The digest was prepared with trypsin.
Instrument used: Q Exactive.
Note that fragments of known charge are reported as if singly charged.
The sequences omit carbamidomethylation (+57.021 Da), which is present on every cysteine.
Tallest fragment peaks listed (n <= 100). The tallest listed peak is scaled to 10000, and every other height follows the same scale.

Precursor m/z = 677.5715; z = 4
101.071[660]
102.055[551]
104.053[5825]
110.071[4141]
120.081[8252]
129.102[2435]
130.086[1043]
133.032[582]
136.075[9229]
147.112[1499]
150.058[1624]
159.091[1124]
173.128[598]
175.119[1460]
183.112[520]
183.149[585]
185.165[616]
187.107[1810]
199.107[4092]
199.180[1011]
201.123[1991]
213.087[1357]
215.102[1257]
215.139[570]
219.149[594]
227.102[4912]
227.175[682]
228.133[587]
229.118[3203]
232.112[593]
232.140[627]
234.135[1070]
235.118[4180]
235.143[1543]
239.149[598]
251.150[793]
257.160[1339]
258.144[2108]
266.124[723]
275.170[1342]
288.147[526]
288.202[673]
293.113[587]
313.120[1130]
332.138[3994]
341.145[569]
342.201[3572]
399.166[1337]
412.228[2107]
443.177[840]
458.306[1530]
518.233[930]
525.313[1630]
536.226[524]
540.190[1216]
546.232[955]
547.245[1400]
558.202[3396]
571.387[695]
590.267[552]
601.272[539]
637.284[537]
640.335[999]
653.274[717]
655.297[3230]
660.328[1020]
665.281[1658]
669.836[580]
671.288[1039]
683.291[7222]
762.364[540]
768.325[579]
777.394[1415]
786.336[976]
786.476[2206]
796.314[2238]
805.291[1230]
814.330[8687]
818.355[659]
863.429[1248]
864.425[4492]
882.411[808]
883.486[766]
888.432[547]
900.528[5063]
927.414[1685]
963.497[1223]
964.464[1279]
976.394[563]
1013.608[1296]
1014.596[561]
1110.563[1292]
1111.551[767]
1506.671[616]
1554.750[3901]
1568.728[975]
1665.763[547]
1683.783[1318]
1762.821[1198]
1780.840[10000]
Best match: HPDWFMLPETDDIFVSHDIHQK
P(correct): 99%
Competing matches: n/a
Modified residues: none
Calculated monoisotopic mass: 2706.2537 Da
Precursor error: +1.2 ppm
Neutral mass: 2706.257 Da
Order not shown by the fragments: H1-P2, D3-W4, T10-D11, D12-I13
Interpreted peaks: 147.112 is y1 | 275.170 is y2 | 412.228 is y3 | 525.313 is y4 | 640.335 is y5 | 777.394 is y6 | 864.425 is y7 | 963.497 is y8 | 1110.563 is y9 | 669.836 is y11^2 | 1554.750 is y13 | 1683.783 is y14 | 1780.840 is y15 | 235.118 is b2 | 536.226 is b4 | 683.291 is b5 | 814.330 is b6 | 927.414 is b7 | 129.102 is y1-H2O | 130.086 is y1-NH3 | 257.160 is y2-H2O | 258.144 is y2-NH3 | 1665.763 is y14-H2O | 1762.821 is y15-H2O | 882.411 is y15-NH3^2 | 332.138 is b3-H2O | 665.281 is b5-H2O | 796.314 is b6-H2O | 655.297 is a5 | 786.336 is a6 | 187.107 is VS internal | 199.107 is PE-CO internal | 201.123 is DI-CO internal | 213.087 is PD internal | 227.102 is PE internal | 229.118 is DI internal | 251.150 is IH internal | 266.124 is HQ internal | 399.166 is PDW internal | 443.177 is PETD internal | 546.232 is PDWF internal | 558.202 is PETDD internal | 671.288 is PETDDI internal | 101.071 is imm(Q) | 102.055 is imm(E) | 104.053 is imm(M) | 110.071 is imm(H) | 120.081 is imm(F) | 159.091 is imm(W)